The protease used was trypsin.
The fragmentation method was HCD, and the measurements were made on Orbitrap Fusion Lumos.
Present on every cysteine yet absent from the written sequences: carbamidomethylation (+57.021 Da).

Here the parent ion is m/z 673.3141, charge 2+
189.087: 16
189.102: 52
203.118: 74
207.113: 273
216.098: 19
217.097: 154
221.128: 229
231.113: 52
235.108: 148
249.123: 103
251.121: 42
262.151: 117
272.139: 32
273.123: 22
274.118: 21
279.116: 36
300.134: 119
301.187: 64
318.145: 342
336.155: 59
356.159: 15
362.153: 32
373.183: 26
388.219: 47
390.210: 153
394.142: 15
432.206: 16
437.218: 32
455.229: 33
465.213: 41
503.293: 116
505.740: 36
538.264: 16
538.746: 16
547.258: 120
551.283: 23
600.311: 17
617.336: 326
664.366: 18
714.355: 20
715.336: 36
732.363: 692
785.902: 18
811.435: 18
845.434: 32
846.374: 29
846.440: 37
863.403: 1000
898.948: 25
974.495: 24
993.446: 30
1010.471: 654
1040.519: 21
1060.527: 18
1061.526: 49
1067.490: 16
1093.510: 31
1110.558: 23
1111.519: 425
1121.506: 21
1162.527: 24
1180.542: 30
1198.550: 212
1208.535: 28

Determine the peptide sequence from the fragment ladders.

The precursor is at m/z 673.3141, its charge is 2+, and its neutral mass is 1344.614 Da.

Start at 19.018 (water plus a proton) and follow the y series from the C-terminus:
y2 262.151: +243.133 = a mass that would fit D + K, or R + S
y3 390.210: +128.059 = Q
y4 503.293: +113.083 = L/I
y5 617.336: +114.043 = N
y6 732.363: +115.027 = D
y7 863.403: +131.040 = M
y8 1010.471: +147.068 = F
y9 1111.519: +101.048 = T
y10 1198.550: +87.031 = S
Gap between the last y ion and the whole peptide (MH+): 147.07 = F

b ions, from the N-terminus, starting at a proton (1.007):
b2 235.108: +234.101 = a mass that would fit A + Y, or F + S, or H + P
b3 336.155: +101.047 = T

From these steps alone: FSTFMDNLQ<243.133>. Each L may be isoleucine.

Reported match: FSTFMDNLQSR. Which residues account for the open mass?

SR weighs 243.133, for the gap of 243.133.
The whole peptide comes to 1344.613 Da, against 1344.614 measured.

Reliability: 0.99
Assignments: internal-ST 189.087, a2 207.113, internal-QS 216.098, b2-H2O 217.097, internal-TF-CO 221.128, internal-TF-H2O 231.113, b2 235.108, internal-TF 249.123, internal-FM-CO 251.121, y2 262.151, internal-FM 279.116, b3-H2O 318.145, b3 336.155, y3-NH3 373.183, y3 390.210, internal-FMD 394.142, y7^2 432.206, b4-H2O 465.213, y4 503.293, y8^2 505.740, y9-H2O^2 547.258, y5-NH3 600.311, y5 617.336, y6-H2O 714.355, y6-NH3 715.336, y6 732.363, y7-NH3 846.374, y7 863.403, y8-NH3 993.446, y8 1010.471, y9-H2O 1093.510, y9 1111.519, y10-H2O 1180.542, y10 1198.550